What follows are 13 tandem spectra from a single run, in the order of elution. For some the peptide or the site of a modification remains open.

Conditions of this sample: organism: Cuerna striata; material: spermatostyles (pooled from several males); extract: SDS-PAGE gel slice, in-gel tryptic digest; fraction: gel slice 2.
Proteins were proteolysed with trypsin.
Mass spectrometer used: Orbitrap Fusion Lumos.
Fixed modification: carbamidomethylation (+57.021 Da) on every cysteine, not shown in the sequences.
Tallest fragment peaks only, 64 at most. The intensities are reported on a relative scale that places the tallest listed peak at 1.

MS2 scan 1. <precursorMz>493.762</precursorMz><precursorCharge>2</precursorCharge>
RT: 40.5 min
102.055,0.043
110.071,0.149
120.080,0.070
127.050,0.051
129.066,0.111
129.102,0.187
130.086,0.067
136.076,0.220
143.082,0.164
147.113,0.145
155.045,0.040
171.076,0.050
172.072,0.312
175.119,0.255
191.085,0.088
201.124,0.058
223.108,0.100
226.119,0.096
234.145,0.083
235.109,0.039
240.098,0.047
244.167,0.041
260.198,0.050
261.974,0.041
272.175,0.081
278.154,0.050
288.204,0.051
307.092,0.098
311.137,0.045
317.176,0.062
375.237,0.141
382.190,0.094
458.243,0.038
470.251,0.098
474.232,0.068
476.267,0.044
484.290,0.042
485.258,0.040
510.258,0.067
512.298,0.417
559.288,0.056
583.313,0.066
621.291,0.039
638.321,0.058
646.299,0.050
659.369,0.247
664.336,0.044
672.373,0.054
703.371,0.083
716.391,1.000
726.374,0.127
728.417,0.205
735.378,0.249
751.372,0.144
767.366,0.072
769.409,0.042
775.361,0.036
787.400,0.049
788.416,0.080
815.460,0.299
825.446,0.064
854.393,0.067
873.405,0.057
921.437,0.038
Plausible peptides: {"GNVGFHSLR": 0.99}
PTMs: none
Intensity explained: 44%
Bond coverage: 7 of 8
Neutral mass: 985.509 Da
Peptide ends: one end was not made by the enzyme
Peaks accounted for: 716.391: y6+ | 512.298: y4+ | 172.072: b2+ | 815.460: y7+ | 175.119: y1+ | 659.369: y5+ | 110.071: imm H | 375.237: y3+ | 120.080: imm F | 201.124: int(SL) | 288.204: y2+ | 311.137: b4-NH3+ | 485.258: parent-NH3++ | 155.045: b2-NH3+

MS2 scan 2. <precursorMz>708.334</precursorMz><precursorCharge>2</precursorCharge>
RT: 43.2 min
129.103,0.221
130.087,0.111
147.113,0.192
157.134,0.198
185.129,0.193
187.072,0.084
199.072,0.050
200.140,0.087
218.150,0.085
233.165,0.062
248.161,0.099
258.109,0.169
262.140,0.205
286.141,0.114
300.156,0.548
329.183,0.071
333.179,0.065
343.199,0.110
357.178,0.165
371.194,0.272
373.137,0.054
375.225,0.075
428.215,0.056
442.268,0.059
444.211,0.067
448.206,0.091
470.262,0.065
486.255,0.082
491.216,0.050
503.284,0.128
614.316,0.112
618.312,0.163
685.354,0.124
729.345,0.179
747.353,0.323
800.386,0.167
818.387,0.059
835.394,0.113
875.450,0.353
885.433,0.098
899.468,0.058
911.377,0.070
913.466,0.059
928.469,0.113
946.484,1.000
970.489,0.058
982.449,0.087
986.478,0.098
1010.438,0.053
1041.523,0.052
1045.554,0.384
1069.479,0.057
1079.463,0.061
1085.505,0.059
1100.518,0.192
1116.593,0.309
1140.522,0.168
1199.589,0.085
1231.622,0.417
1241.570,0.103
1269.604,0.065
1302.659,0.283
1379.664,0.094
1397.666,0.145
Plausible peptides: {"ESVNTAESAVSATK plus a sodium ion in place of a proton (+21.982 Da), site not determined": 0.40}
Neutral mass: 1414.653 Da
Peaks accounted for: 129.103: y1-H2O+ | 1100.518: y11+ | 147.113: y1+ | 130.087: y1-NH3+ | 248.161: y2+ | 986.478: y10+ | 885.433: y9+ | 982.449: a10+ | 1199.589: y12+ | 911.377: b9+ | 1269.604: y13-NH3+ | 1079.463: b11-H2O+ | 1010.438: b10+ | 199.072: b2-H2O+

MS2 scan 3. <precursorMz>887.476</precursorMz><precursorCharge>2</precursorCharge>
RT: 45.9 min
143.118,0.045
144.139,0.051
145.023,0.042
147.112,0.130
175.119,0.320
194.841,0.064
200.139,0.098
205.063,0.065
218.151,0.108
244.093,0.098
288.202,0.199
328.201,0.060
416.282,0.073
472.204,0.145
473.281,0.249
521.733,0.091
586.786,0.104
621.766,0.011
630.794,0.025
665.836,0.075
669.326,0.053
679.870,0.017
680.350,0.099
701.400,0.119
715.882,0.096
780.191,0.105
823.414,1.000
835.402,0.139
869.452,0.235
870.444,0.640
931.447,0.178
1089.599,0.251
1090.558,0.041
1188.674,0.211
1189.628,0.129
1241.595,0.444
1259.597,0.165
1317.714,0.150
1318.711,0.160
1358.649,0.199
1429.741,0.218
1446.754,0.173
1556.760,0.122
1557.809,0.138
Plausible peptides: no confident match
Neutral mass: 1772.937 Da

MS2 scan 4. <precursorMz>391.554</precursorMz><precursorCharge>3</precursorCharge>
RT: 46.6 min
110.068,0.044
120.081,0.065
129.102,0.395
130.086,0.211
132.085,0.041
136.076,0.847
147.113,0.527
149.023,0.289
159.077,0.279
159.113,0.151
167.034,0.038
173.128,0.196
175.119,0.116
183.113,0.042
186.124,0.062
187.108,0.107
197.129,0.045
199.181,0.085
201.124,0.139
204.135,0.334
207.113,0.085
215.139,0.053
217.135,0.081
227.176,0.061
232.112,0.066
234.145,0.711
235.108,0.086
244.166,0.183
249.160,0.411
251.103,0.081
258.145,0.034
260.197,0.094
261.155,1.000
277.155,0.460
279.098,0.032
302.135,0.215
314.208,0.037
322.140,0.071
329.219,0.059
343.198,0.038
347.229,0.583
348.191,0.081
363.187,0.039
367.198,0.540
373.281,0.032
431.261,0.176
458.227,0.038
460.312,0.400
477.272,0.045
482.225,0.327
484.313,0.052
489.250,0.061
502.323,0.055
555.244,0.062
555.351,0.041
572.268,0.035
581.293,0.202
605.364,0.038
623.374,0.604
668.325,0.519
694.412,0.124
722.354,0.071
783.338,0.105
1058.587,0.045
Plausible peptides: {"KVN(deam)DNVEIIK": 0.90}
PTMs: deamidation on N3
Intensity explained: 13%
Bond coverage: 7 of 9
Neutral mass: 1171.640 Da
Peaks accounted for: 147.113: y1+ | 129.102: y1-H2O+ | 130.086: y1-NH3+ | 260.197: y2+ | 555.244: b5-NH3+ | 502.323: y4+ | 484.313: y4-H2O+ | 343.198: b3+ | 458.227: b4+ | 572.268: b5+ | 373.281: y3+

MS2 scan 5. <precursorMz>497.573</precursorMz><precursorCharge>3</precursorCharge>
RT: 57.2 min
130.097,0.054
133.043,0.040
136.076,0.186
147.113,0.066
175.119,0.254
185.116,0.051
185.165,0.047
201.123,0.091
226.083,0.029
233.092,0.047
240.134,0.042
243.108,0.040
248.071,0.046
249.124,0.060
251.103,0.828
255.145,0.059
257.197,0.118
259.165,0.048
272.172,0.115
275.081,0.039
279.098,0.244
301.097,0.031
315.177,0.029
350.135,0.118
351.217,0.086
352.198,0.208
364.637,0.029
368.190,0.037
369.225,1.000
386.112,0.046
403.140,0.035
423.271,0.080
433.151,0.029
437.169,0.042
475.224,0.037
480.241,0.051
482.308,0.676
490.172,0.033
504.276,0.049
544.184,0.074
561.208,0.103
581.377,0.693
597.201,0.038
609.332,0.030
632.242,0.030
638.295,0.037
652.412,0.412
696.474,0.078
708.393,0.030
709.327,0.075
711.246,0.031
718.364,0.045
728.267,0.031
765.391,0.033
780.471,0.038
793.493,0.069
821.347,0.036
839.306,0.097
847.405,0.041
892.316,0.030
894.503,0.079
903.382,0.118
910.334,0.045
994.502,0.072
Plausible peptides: not identified
Neutral mass: 1489.697 Da

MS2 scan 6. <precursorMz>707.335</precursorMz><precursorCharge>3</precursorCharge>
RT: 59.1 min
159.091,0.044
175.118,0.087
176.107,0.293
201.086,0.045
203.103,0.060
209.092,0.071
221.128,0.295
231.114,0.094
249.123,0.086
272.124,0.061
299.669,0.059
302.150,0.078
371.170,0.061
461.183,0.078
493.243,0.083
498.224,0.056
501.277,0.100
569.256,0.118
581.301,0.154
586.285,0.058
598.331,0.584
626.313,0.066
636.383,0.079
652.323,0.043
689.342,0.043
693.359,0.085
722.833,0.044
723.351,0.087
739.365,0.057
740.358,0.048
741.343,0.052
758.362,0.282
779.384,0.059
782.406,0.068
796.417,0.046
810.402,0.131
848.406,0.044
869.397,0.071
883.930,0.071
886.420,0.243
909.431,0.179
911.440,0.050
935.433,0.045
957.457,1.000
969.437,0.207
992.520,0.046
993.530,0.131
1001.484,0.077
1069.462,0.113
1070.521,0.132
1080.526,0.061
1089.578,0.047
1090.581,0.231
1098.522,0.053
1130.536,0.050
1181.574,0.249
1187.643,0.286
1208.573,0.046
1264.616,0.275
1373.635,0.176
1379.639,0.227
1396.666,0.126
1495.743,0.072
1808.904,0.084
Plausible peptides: {"AGGQTM(ox)LAGWEGNHSISCVK isolated at M+1": 0.85}
PTMs: oxidation on M6
Intensity explained: 8%
Bond coverage: 7 of 19
Neutral mass: 2118.983 Da (M+1 peak)
Peaks accounted for: 1373.635: y12+ | 693.359: y6+ | 493.243: y4+ | 1001.484: y9+ | 779.384: y14++ | 1130.536: y10+ | 159.091: imm W | 722.833: y13++

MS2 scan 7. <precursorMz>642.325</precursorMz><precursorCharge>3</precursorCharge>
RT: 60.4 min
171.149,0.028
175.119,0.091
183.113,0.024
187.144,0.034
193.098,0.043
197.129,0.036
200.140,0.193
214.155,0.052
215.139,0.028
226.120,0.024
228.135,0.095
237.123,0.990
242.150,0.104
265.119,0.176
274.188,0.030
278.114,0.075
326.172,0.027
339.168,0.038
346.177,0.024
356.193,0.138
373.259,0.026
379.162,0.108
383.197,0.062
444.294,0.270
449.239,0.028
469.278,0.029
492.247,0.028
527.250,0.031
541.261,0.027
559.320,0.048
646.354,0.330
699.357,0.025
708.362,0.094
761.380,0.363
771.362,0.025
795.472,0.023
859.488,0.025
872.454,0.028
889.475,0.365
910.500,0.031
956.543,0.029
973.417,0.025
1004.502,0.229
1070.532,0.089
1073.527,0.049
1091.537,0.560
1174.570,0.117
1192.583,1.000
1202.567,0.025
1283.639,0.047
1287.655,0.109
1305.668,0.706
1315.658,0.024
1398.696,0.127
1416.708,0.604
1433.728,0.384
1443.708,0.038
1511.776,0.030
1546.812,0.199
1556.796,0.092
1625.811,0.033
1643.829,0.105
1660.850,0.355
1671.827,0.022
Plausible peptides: {"TYNIQLTSDKDSDAVVR": 0.99}
PTMs: none
Intensity explained: 88%
Bond coverage: 15 of 16
Neutral mass: 1923.953 Da
Peptide ends: one end was not made by the enzyme
Peaks accounted for: 1192.583: y11+ | 237.123: a2+ | 1305.668: y12+ | 1416.708: y13-NH3+ | 1091.537: y10+ | 1433.728: y13+ | 889.475: y8+ | 761.380: y7+ | 1660.850: y15+ | 646.354: y6+ | 444.294: y4+ | 1004.502: y9+ | 1546.812: y14+ | 200.140: int(NI-CO) | 265.119: b2+ | 356.193: int(NIQ) | 1174.570: y11-H2O+ | 1287.655: y12-H2O+ | 379.162: b3+ | 1643.829: y15-NH3+ | 242.150: int(IQ) | 228.135: int(NI) | 708.362: y13-H2O++ | 175.119: y1+ | 278.114: int(YN) | 214.155: int(IQ-CO) | 1073.527: y10-H2O+ | 559.320: y5+ | 197.129: int(LT-H2O) | 187.144: int(LT-CO) | 274.188: y2+ | 469.278: int(NIQL) | 872.454: y8-NH3+ | 215.139: int(LT) | 492.247: b4+ | 373.259: y3+

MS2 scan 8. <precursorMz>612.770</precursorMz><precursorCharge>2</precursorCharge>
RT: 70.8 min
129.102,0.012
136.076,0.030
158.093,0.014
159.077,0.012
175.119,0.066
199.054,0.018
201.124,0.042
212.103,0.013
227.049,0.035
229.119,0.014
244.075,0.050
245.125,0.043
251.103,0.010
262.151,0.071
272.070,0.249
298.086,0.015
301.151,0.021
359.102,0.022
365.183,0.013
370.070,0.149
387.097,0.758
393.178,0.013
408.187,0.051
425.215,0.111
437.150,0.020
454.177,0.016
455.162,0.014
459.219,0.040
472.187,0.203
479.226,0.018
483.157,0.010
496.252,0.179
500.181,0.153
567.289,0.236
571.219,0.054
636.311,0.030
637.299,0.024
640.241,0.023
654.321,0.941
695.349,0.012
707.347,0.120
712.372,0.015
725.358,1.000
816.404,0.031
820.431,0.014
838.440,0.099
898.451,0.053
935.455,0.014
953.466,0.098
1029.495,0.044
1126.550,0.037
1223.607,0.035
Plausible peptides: {"CE(-h2o)DLASAAYSR": 0.90}
PTMs: dehydration on E2
Intensity explained: 89%
Bond coverage: 9 of 10
Neutral mass: 1223.525 Da
Peaks accounted for: 725.358: y7+ | 654.321: y6+ | 387.097: b3+ | 272.070: b2+ | 567.289: y5+ | 472.187: a4+ | 496.252: y4+ | 500.181: b4+ | 707.347: y7-H2O+ | 425.215: y3+ | 838.440: y8+ | 953.466: y9+ | 262.151: y2+ | 175.119: y1+ | 571.219: b5+ | 408.187: y3-NH3+ | 244.075: a2+ | 245.125: y2-NH3+ | 201.124: int(DL-CO) | 636.311: y6-H2O+ | 136.076: imm Y | 637.299: y6-NH3+ | 640.241: b6-H2O+ | 359.102: a3+ | 301.151: int(ASAA) | 479.226: y4-NH3+ | 935.455: y9-H2O+ | 229.119: int(DL) | 158.093: y1-NH3+ | 820.431: y8-H2O+ | 393.178: int(SAAY) | 159.077: int(AS) | 251.103: int(YS)

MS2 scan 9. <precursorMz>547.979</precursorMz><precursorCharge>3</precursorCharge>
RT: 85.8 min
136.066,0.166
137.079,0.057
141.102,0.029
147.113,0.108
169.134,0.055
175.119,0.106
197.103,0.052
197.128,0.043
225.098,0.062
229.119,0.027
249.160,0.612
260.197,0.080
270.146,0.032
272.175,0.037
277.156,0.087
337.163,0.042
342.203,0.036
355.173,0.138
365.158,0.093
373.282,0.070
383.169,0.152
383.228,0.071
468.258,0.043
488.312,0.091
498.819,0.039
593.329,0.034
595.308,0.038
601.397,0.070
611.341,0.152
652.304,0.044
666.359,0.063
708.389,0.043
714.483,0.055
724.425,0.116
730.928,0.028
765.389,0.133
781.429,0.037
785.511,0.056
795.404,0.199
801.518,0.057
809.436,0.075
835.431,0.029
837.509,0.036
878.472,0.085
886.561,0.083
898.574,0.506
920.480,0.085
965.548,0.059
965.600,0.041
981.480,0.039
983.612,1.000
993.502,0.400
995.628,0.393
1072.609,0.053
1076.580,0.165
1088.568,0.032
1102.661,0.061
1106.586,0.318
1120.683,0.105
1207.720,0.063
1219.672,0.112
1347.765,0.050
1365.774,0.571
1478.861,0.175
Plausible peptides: {"YLSASHPTALIDLIK": 0.99}
PTMs: none
Intensity explained: 50%
Bond coverage: 13 of 14
Neutral mass: 1640.915 Da
Peptide ends: one end was not made by the enzyme
Peaks accounted for: 983.612: y9+ | 249.160: a2+ | 1365.774: y13+ | 1478.861: y14+ | 383.169: int(SASH) | 611.341: int(PTALID) | 147.113: y1+ | 1120.683: y10+ | 488.312: y4+ | 277.156: b2+ | 886.561: y8+ | 260.197: y2+ | 383.228: int(PTAL) | 601.397: y5+ | 373.282: y3+ | 1207.720: y11+ | 225.098: int(SH) | 1102.661: y10-H2O+ | 785.511: y7+ | 714.483: y6+ | 197.103: int(SH-CO) | 1347.765: y13-H2O+ | 965.600: y9-H2O+ | 342.203: int(LID) | 270.146: int(PTA) | 730.928: y14-H2O++ | 229.119: int(ID)

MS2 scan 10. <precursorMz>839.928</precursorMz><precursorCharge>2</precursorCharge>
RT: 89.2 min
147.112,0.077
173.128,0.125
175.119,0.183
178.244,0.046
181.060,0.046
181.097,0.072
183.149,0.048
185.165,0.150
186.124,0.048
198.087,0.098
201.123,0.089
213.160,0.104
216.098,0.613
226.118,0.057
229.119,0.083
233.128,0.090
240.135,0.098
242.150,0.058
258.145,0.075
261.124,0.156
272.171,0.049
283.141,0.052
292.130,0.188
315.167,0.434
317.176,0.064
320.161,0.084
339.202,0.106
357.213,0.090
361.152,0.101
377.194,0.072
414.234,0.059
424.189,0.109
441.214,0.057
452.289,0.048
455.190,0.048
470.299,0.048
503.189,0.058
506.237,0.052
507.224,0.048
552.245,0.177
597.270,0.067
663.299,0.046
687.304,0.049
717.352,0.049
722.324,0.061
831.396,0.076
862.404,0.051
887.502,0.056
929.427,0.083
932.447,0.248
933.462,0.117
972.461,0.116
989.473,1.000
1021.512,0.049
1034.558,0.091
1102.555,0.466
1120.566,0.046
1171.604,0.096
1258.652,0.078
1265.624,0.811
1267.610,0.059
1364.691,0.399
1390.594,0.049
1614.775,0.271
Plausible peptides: {"TNVVYLGPLSEEMAR": 0.99}
PTMs: none
Intensity explained: 54%
Bond coverage: 9 of 14
Neutral mass: 1677.841 Da
Peptide ends: one end was not made by the enzyme
Peaks accounted for: 989.473: y9+ | 1265.624: y11+ | 216.098: b2+ | 1102.555: y10+ | 315.167: b3+ | 1364.691: y12+ | 932.447: y8+ | 175.119: y1+ | 173.128: int(LS-CO) | 198.087: b2-H2O+ | 201.123: int(LS) | 377.194: y3+ | 414.234: b4+ | 506.237: y4+ | 687.304: int(PLSEEM)

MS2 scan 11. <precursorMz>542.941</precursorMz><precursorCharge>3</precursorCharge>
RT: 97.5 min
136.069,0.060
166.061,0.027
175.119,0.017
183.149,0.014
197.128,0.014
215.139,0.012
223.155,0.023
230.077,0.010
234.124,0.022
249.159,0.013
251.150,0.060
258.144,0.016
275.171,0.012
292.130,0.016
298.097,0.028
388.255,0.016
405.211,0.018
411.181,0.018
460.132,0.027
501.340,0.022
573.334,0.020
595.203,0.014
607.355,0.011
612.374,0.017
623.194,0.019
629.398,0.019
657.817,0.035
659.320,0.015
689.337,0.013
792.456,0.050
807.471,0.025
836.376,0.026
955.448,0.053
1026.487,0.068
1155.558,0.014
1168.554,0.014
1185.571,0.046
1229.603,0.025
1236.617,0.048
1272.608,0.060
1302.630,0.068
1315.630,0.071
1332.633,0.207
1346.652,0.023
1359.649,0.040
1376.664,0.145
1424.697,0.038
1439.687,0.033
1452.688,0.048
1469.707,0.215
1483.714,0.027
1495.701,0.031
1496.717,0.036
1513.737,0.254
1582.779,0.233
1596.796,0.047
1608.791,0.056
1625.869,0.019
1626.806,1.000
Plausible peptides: {"NDDDYPLYQLLQK isolated at M+2": 0.90}
PTMs: none
Intensity explained: 6%
Bond coverage: 8 of 12
Neutral mass: 1625.801 Da (M+2 peak)
Peaks accounted for: 792.456: y6+ | 460.132: b4+ | 501.340: y4+ | 629.398: y5+ | 623.194: b5+ | 612.374: y5-NH3+ | 258.144: y2-NH3+ | 388.255: y3+ | 595.203: a5+ | 275.171: y2+ | 230.077: b2+

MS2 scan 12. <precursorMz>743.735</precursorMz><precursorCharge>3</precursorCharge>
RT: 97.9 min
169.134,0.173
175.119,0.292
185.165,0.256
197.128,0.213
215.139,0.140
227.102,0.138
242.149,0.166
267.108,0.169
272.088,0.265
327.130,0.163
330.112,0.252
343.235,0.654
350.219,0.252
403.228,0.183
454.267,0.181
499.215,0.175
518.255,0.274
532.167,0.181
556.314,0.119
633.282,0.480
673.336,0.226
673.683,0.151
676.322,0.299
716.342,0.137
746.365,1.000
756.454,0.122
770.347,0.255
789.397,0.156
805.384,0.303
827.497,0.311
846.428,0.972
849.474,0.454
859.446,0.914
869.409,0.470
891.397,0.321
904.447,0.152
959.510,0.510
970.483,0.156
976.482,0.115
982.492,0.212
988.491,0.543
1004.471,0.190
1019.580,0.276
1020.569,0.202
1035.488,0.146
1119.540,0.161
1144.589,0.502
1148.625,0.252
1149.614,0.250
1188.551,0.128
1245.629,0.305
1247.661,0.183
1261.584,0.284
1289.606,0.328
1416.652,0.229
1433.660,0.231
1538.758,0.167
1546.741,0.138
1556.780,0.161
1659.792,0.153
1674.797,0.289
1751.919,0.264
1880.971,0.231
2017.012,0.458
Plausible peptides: unassigned
Neutral mass: 2228.183 Da

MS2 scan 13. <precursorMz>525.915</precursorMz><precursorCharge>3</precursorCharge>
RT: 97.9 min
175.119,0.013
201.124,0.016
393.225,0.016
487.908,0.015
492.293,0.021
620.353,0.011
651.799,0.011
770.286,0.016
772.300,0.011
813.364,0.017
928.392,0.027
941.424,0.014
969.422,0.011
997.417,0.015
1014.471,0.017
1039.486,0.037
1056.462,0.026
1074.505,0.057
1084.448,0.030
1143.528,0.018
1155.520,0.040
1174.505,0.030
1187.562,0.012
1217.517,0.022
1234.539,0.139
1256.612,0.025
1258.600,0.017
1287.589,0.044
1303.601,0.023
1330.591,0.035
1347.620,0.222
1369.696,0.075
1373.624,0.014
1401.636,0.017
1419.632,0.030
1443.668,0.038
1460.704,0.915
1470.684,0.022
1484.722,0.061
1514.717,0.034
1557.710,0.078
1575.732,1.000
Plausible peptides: no peptide assigned
Neutral mass: 1574.723 Da